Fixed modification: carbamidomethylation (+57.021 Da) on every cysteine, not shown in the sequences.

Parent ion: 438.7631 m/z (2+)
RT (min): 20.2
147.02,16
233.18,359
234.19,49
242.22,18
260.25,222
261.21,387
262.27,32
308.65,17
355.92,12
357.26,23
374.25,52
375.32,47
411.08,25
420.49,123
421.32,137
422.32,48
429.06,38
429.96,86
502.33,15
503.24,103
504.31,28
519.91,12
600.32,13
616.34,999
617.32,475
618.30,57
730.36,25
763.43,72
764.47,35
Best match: LFLQDIK - very low or LFIQDIK - very low or IFLQDIK - very low
I/L variants: identical fragment masses.
Neutral mass: 875.512 Da
Peaks accounted for (best match): 147.02 [y1] | 233.18 [a2] | 242.22 [y2-H2O] | 260.25 [y2] | 261.21 [b2] | 374.25 [b3] | 429.96 [parent-H2O²⁺] | 502.33 [b4] | 503.24 [y4] | 504.31 [y4+i] | 600.32 [b5-NH3] | 616.34 [y5] | 730.36 [b6] | 763.43 [y6] | 764.47 [y6+i]

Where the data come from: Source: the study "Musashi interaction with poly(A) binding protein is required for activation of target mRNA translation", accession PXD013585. The biological material was derived from Xenopus laevis. Sample details: material: oocytes; extract: glutathione pull-down, in-gel tryptic digest. The proteins underwent trypsin digestion. The experiment used LTQ Orbitrap Velos as its mass spectrometer. Low-resolution MS/MS; allow 0.5 m/z on fragment masses.